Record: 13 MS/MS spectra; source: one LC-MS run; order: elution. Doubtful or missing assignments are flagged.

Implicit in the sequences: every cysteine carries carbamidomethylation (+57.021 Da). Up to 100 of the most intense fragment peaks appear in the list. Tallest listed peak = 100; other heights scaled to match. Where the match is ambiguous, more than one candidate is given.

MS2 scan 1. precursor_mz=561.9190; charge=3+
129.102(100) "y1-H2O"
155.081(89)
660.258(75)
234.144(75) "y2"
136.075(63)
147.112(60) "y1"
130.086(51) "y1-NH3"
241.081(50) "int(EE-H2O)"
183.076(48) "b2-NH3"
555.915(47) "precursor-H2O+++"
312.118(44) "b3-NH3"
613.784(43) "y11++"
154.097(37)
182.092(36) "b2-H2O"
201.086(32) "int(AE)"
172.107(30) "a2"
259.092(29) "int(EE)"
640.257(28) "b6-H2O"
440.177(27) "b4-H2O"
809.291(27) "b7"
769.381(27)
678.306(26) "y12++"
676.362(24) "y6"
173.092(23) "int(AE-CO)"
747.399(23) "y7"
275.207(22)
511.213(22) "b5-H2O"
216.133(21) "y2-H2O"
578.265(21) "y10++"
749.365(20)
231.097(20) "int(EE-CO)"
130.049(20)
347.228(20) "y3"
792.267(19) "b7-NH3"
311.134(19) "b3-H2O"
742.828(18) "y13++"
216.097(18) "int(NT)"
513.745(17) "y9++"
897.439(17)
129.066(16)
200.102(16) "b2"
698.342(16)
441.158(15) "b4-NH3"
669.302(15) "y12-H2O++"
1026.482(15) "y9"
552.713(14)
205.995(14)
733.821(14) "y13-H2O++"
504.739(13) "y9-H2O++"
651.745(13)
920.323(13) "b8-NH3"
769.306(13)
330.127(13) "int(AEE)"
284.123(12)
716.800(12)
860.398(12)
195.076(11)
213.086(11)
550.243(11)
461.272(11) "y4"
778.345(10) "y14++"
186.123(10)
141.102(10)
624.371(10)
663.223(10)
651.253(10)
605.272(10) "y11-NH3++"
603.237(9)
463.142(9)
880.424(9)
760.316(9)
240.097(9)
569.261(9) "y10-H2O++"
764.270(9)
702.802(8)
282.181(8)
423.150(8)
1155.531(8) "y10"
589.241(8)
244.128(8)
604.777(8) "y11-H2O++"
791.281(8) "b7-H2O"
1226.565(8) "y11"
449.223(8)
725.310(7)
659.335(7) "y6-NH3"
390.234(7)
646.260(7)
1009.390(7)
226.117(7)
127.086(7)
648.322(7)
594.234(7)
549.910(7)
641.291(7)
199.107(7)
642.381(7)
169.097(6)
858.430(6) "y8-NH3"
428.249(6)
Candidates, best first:
* QAEEAEEQANTNLSK + a sodium ion in place of a proton (+21.982 Da) (site open): high, 90%

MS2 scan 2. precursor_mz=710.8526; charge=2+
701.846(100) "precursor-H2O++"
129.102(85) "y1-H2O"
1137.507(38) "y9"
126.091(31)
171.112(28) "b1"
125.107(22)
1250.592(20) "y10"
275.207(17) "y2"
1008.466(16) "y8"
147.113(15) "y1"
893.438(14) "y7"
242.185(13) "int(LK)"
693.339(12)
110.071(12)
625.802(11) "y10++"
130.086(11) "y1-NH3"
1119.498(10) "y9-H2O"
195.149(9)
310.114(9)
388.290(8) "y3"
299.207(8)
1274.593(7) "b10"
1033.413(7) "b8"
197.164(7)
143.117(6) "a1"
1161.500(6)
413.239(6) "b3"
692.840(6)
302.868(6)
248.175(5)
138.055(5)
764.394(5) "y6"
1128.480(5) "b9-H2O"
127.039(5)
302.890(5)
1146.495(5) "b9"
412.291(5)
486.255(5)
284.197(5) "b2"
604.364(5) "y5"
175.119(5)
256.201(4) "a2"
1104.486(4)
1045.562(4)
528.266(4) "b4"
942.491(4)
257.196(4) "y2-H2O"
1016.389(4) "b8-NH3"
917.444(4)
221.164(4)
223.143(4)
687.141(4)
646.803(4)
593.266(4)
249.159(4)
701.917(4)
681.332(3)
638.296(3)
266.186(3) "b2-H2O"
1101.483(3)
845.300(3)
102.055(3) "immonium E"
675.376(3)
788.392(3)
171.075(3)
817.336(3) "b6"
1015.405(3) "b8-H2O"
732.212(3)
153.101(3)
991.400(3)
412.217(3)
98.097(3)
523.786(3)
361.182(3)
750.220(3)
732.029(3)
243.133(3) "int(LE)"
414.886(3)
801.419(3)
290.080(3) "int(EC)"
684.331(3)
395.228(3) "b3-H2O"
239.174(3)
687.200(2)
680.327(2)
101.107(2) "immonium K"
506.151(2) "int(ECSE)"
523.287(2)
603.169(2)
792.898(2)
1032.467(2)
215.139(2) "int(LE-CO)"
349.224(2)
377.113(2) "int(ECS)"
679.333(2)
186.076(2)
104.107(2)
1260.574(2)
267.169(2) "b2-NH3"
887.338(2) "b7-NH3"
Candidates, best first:
* (ac)-KLEDECSELKK: high, 90%
Elemental formula: C59H101N15O23S; Share of listed intensity explained: 63%; Bonds covered: 9 of 10; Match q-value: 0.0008

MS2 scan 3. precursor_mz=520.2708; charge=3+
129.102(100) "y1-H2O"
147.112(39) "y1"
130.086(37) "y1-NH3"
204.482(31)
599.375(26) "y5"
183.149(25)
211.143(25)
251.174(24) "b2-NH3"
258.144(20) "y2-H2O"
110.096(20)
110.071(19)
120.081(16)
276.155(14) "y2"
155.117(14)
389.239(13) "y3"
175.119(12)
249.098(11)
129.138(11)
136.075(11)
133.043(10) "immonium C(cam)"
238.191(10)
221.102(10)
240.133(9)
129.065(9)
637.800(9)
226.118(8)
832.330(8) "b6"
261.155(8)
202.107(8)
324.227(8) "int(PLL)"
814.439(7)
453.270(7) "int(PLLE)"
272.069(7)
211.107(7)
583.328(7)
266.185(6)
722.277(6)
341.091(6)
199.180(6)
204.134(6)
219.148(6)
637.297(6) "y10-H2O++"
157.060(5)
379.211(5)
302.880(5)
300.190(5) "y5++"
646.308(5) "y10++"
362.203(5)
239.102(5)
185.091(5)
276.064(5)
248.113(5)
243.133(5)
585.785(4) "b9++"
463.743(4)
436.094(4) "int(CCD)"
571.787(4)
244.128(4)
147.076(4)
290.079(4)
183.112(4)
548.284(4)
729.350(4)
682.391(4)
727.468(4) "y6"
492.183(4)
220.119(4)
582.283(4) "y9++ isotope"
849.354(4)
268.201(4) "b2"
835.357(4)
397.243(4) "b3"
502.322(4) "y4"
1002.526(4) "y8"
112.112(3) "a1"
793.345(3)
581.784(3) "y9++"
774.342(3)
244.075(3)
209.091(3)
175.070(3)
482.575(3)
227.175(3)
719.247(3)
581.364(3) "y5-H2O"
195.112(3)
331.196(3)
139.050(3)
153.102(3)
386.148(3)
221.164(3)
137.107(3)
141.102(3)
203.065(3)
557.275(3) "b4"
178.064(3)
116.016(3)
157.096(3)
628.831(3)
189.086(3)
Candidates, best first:
* (+26)-LKECCDKPLLEK: high, 85%
* something else: very low, 15%
Share of listed intensity explained: 43%; Bonds covered: 9 of 11; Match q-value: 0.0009

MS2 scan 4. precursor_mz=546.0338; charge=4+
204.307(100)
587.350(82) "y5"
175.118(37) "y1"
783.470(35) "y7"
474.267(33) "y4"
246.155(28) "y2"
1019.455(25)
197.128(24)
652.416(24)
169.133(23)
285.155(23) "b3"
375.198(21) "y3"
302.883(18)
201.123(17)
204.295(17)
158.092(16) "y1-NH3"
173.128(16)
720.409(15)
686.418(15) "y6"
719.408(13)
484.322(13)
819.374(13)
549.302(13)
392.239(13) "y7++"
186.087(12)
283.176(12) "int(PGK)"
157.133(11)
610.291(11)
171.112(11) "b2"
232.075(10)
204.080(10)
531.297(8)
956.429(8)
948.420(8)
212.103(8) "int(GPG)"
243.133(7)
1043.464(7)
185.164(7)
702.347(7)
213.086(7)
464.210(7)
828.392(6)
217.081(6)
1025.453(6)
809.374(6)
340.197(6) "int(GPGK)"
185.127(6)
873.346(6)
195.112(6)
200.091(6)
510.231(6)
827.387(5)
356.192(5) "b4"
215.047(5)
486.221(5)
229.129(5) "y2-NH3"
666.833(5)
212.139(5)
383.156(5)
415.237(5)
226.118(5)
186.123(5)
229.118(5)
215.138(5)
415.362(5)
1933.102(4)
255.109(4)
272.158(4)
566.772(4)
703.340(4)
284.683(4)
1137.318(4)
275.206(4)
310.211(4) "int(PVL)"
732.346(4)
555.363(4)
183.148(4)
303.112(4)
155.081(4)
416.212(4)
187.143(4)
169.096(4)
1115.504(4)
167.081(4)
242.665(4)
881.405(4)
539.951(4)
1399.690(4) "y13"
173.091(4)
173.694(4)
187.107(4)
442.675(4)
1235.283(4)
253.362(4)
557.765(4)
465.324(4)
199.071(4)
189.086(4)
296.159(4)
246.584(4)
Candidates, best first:
* AVNASGPGKPSDTSEPVLVEAR: very high, 99%
Elemental formula: C92H153N27O34; Share of listed intensity explained: 34%; Bonds covered: 11 of 21; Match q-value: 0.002

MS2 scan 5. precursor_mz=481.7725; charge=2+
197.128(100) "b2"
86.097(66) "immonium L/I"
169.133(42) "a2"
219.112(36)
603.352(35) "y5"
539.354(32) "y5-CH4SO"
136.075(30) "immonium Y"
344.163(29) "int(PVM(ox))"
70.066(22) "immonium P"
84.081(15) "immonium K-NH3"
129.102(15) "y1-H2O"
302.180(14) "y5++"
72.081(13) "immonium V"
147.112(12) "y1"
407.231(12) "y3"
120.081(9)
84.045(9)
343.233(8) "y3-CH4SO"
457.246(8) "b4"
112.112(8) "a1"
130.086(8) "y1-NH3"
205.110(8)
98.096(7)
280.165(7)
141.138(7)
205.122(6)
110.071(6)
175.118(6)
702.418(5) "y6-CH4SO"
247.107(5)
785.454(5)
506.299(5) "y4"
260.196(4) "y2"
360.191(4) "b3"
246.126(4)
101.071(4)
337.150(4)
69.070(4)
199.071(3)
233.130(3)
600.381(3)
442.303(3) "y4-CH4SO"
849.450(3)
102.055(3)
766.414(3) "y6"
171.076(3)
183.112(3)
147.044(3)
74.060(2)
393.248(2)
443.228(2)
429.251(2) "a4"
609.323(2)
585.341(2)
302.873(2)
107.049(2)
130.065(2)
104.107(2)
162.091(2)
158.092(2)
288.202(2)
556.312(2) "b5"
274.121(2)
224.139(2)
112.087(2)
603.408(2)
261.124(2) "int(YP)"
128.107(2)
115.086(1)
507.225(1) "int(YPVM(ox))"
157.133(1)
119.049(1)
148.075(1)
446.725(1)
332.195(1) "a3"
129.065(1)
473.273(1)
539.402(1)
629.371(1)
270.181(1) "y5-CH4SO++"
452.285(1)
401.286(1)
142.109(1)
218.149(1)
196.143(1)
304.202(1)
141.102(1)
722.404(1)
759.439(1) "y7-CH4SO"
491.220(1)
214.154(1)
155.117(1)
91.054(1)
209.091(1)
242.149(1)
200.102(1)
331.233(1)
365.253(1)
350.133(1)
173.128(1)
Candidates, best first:
* (+26)-IGYPVM(ox)IK: moderate, 80%
* something else: very low, 20%

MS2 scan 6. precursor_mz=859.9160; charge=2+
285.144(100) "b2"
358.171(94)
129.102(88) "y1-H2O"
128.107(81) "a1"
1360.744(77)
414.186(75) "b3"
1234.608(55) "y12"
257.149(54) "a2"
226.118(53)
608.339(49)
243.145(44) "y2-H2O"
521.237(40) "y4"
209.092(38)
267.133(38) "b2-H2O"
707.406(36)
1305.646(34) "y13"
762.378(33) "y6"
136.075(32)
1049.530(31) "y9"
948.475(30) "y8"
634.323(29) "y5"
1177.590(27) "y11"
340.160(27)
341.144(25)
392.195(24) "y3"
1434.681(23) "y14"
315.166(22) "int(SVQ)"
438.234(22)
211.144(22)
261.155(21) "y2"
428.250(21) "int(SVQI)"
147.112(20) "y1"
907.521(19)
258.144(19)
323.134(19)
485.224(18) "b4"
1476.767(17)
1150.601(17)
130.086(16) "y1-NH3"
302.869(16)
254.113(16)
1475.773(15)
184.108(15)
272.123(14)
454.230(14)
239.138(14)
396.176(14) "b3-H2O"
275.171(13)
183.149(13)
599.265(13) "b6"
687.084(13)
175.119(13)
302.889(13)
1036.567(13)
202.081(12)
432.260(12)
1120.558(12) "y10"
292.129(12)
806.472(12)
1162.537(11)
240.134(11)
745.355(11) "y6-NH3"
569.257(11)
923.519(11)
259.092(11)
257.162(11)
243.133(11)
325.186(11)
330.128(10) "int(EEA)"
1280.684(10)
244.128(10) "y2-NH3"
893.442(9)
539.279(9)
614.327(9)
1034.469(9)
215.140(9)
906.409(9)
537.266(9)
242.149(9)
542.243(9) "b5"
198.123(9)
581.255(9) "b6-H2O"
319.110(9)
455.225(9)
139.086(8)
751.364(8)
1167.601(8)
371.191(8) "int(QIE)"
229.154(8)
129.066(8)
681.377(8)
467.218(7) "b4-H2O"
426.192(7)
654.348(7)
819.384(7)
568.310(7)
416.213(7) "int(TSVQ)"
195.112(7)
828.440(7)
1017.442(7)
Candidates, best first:
* (ac)-LEEAGGATSVQIEMNK: moderate, 70%
* something else: very low, 30%

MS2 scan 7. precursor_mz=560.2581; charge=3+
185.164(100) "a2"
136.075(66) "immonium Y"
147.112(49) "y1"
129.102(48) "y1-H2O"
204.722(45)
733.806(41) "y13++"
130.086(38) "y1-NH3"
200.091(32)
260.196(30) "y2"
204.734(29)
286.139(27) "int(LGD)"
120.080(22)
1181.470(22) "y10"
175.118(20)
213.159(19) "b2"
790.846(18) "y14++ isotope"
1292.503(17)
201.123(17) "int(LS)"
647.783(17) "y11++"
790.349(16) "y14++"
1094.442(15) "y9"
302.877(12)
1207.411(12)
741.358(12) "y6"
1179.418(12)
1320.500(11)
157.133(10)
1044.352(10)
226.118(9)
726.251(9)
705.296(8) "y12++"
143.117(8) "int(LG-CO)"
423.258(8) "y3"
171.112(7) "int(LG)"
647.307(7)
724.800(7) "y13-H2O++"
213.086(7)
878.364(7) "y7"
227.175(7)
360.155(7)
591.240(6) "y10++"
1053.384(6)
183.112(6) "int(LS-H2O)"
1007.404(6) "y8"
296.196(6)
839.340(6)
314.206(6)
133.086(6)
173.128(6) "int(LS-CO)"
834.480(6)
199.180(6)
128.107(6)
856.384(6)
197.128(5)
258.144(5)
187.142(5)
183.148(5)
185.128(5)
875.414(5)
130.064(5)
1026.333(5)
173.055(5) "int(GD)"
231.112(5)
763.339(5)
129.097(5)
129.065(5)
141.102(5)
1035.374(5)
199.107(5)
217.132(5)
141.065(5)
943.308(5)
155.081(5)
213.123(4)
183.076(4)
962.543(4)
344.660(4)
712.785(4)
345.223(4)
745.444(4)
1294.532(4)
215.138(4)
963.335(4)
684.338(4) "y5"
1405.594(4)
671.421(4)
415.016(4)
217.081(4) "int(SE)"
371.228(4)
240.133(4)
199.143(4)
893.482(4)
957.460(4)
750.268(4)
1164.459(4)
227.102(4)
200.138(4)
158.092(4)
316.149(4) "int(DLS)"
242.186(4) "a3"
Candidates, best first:
* VLGDLSSEDGCTYLK with a sodium ion in place of a proton (+21.982 Da); the site is not settled: high, 90%

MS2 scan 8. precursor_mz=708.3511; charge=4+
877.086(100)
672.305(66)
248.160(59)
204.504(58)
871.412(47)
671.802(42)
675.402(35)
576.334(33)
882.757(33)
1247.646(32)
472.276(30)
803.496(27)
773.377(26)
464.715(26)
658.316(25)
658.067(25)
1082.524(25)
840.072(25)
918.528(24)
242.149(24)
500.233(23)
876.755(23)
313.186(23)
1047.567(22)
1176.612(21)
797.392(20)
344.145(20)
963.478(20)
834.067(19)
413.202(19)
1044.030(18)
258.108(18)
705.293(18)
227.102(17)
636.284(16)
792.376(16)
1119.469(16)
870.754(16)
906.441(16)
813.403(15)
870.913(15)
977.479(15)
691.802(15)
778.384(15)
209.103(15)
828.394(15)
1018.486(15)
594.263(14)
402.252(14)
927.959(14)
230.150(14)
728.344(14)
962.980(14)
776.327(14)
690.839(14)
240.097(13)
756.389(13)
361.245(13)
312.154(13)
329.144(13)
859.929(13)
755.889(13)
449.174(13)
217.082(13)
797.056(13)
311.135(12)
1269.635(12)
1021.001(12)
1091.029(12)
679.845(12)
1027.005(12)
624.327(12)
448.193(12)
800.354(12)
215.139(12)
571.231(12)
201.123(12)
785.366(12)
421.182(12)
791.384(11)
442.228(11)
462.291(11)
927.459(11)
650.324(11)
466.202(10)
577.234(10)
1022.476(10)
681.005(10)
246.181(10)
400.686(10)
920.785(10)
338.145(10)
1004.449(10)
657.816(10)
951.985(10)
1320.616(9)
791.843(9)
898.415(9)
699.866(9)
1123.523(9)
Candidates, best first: no confident match

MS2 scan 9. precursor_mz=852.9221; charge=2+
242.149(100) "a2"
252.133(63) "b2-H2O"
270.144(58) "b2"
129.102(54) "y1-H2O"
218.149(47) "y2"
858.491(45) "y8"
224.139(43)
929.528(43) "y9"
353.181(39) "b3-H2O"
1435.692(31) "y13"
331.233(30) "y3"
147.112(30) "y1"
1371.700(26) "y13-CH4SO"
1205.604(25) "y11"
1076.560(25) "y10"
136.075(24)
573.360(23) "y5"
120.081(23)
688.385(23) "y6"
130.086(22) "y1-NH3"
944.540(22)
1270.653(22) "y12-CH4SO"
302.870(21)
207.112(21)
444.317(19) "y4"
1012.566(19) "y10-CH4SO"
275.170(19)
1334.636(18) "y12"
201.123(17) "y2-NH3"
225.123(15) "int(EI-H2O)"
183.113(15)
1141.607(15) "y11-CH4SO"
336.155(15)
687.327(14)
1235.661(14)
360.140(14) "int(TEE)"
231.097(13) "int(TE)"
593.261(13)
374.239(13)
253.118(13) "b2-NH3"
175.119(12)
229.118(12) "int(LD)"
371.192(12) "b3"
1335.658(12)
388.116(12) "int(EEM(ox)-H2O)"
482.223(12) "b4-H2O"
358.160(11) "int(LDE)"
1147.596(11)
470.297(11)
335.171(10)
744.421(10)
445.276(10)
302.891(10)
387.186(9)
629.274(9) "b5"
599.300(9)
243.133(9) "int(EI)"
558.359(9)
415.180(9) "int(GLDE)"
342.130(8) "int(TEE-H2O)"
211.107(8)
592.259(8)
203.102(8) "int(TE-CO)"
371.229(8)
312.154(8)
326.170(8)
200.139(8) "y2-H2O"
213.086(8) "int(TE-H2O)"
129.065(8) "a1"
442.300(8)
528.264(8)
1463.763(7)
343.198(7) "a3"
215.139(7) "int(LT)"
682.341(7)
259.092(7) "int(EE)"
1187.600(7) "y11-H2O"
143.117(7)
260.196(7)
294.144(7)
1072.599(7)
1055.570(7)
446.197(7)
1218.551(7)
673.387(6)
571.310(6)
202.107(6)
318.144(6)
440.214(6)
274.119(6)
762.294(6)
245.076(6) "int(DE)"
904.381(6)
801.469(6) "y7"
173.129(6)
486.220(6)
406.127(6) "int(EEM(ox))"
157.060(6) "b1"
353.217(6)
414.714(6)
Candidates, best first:
* (ac)-NLTEEM(ox)AGLDEIIAK: high, 85%
* something else: very low, 15%
Elemental formula: C72H121N17O28S; Share of listed intensity explained: 65%; Bonds covered: 14 of 14; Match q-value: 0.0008

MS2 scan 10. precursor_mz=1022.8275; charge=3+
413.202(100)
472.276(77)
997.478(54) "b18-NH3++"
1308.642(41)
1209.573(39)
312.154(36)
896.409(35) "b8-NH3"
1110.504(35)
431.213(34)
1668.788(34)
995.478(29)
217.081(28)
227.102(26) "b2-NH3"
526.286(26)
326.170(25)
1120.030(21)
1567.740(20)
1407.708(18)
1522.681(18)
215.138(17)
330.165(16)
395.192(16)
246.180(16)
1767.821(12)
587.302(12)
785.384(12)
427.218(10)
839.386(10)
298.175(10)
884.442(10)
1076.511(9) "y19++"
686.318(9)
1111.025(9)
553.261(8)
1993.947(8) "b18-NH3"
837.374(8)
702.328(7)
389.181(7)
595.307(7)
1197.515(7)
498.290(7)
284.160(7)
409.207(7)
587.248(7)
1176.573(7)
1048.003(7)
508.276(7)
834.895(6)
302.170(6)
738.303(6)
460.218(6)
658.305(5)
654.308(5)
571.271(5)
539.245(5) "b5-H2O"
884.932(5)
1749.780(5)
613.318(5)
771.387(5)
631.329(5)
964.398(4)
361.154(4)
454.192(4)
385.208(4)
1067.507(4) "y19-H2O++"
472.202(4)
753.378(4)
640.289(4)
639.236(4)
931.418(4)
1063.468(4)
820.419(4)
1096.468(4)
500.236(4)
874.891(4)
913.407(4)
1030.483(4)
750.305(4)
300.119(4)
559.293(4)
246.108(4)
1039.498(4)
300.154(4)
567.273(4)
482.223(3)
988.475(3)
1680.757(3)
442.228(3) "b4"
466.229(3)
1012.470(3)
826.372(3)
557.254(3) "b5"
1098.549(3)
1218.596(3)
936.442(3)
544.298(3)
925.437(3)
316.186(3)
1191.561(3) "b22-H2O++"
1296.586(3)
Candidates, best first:
* DKPTN(deam)LNEM(ox)PLNVSNVNLSSSKCTEQK selected as M+2: low, 40%
* something else: low, 60%

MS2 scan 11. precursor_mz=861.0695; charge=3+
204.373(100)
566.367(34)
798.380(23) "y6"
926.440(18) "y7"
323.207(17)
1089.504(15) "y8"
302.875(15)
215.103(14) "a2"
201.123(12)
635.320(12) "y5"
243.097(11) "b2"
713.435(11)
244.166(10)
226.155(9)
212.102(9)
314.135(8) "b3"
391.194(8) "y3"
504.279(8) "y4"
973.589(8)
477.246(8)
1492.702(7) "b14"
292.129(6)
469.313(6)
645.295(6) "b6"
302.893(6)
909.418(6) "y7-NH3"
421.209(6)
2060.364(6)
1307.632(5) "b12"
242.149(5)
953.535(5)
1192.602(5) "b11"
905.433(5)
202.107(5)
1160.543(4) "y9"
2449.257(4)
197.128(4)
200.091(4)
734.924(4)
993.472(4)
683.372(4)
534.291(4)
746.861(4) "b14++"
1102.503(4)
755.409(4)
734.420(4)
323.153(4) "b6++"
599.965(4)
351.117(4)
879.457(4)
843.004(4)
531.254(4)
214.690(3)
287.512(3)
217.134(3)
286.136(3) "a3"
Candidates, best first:
* (+26)-SEAPPHIFSISDNAYQYMLTDR: moderate, 80%
* something else: very low, 20%

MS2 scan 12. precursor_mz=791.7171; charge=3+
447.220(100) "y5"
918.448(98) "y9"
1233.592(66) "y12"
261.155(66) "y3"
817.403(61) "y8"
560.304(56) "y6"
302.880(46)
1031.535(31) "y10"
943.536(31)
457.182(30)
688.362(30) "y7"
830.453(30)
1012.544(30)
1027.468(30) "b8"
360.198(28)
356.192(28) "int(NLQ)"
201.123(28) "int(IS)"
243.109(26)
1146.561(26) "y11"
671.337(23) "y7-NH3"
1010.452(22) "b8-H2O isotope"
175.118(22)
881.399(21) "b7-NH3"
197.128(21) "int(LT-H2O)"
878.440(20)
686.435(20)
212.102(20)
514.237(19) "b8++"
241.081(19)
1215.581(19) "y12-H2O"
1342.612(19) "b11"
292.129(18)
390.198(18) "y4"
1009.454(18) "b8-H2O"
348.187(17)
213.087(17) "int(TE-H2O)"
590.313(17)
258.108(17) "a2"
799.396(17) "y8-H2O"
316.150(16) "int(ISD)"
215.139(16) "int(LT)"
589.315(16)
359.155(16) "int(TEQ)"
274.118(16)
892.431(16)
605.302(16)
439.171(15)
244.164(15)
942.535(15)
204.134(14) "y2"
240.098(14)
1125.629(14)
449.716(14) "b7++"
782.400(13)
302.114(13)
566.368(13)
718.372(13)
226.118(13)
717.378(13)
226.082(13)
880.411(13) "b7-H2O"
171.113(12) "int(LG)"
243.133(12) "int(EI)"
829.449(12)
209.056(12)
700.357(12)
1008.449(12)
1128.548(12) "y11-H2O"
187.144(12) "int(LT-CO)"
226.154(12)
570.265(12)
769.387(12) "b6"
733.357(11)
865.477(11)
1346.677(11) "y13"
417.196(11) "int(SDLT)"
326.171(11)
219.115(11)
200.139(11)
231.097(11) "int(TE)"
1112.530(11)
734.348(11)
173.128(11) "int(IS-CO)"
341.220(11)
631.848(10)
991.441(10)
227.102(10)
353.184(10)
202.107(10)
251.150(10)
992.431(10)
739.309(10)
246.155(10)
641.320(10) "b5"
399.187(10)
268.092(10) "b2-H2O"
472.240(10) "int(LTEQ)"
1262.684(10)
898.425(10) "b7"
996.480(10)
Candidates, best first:
* (ac)-ENKNLQEEISDLTEQLGEGGK: very low, 30%
* something else: moderate, 70%

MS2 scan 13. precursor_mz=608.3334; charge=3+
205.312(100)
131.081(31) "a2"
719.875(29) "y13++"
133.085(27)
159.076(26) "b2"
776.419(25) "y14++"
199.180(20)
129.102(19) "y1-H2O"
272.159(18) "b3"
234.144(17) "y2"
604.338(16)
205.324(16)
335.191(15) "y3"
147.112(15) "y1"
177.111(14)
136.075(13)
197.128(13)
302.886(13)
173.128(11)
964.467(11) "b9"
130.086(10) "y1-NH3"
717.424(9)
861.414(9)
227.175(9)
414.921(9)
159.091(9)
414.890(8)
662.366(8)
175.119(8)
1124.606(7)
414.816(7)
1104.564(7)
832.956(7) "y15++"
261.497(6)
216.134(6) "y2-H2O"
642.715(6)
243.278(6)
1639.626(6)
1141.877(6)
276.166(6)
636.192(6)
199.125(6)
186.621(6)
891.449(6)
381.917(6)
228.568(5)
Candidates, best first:
* SALLDSIQNLQVALTSK, carrying a sodium ion in place of a proton (+21.982 Da) at an undetermined site: low, 40%
* something else: low, 60%

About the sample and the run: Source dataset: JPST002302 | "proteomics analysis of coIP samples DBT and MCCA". The biological source of the sample is Mus musculus. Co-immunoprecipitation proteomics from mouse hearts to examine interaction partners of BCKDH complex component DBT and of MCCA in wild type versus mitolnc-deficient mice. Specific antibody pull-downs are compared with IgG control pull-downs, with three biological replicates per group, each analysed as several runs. Experimental condition: treatment: anti-MCCA antibody pull-down. Cleavage enzyme: trypsin. Fragmentation by HCD; spectra measured on Q Exactive.